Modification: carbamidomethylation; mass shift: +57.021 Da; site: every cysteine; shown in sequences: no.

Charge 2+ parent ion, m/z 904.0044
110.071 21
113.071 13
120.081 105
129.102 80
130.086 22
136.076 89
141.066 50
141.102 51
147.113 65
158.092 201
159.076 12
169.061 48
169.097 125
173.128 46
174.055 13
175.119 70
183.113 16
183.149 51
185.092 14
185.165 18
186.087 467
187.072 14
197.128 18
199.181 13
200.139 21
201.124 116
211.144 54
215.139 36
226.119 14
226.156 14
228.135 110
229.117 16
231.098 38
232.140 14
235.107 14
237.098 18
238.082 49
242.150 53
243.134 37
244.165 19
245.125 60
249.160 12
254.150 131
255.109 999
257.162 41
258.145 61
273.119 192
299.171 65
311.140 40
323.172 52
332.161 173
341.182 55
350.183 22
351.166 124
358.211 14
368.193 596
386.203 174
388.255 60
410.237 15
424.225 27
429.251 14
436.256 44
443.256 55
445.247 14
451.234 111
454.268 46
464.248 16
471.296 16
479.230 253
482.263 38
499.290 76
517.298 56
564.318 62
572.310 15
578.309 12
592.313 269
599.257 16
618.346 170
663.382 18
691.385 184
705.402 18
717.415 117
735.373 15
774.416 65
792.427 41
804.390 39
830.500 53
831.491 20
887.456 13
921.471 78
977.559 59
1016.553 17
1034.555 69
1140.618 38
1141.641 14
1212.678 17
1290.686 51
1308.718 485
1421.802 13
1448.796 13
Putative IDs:
1) NASLLPAYFIVTEIQK [99%]
PTMs: none
Elemental formula: C85H135N19O24
Theoretical neutral mass: 1805.9927 Da
Precursor neutral mass: 1805.994 Da
Residues whose order the peaks leave open: N1-A2, P6-Y8, I14-Q15
Peaks accounted for:
- immonium F, 120.081
- y(1)-H2O, 129.102
- y(1)-NH3, 130.086
- immonium Y, 136.076
- internal AS-H2O, 141.066
- internal PA-CO, 141.102
- y(1), 147.113
- a(2), 158.092
- internal AS, 159.076
- b(2)-NH3, 169.061
- internal PA, 169.097
- internal SL-CO, 173.128
- internal SL-H2O, 183.113
- internal LP-CO, 183.149
- b(2), 186.087
- internal SL, 201.124
- internal LP, 211.144
- internal EI-CO, 215.139
- internal TE, 231.098
- internal AY, 235.107
- internal IQ, 242.150
- internal EI, 243.134
- a(3), 245.125
- b(3)-H2O, 255.109
- y(2)-H2O, 257.162
- y(2)-NH3, 258.145
- b(3), 273.119
- internal YF, 311.140
- internal PAY, 332.161
- a(4), 358.211
- b(4)-H2O, 368.193
- b(4), 386.203
- y(3), 388.255
- internal YFI, 424.225
- internal LPAY, 445.247
- internal PAYF, 479.230
- b(5)-NH3, 482.263
- b(5), 499.290
- y(4), 517.298
- internal PAYFI, 592.313
- y(5), 618.346
- internal PAYFIV, 691.385
- y(6), 717.415
- y(7), 830.500
- y(8), 977.559
- y(11), 1308.718
- y(12), 1421.802

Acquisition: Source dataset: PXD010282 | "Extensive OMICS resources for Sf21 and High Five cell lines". Species in the dataset: Spodoptera frugiperda and Trichoplusia ni. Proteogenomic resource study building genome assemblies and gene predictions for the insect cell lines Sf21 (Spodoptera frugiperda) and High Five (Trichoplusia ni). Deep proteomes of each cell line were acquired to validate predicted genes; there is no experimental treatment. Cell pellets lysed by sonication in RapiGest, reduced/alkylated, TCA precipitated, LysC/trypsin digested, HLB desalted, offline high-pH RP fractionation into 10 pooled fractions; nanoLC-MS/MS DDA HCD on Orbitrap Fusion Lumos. The proteins had been digested by trypsin. Fragments with a clear isotope pattern were recalculated as singly charged ions.